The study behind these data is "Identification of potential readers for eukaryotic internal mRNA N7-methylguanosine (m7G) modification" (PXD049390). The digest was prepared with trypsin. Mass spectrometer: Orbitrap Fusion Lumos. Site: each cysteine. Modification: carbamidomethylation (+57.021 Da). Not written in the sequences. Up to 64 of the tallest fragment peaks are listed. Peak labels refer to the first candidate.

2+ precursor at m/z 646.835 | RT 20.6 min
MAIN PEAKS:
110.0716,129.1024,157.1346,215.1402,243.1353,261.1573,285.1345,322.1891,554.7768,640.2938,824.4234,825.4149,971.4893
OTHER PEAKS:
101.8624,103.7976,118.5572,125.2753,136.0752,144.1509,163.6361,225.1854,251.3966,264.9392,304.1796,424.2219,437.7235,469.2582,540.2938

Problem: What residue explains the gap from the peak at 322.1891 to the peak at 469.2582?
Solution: gap=147.0691; residue=phenylalanine (F); residue mass=147.0684

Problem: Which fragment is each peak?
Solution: 322.1891: b3; 554.7768: y9^2; 971.4893: y8; 110.0716: Imm-H; 129.1024: y1-H2O; 824.4234: y7; 285.1345: int(HF); 261.1573: y2; 640.2938: y5; 157.1346: a2; 304.1796: b3-H2O; 424.2219: y3; 469.2582: b4; 540.2938: b5; 136.0752: Imm-Y

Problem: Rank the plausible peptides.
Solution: ALHFAISEYNK
Probability correct: 0.99
Other candidates: none

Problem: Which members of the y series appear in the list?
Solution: y2, y3, y5, y7, y8 and y9.

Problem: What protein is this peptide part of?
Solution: Cystatin-S (CST4, P01036), residues 47 to 57 (other genes whose proteins hold it: 1).

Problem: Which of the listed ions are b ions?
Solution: b3, b4 and b5.

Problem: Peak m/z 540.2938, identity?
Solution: The m/z 540.2938 peak is b5, meaning the first 5 residues (ALHFA), charge 1+.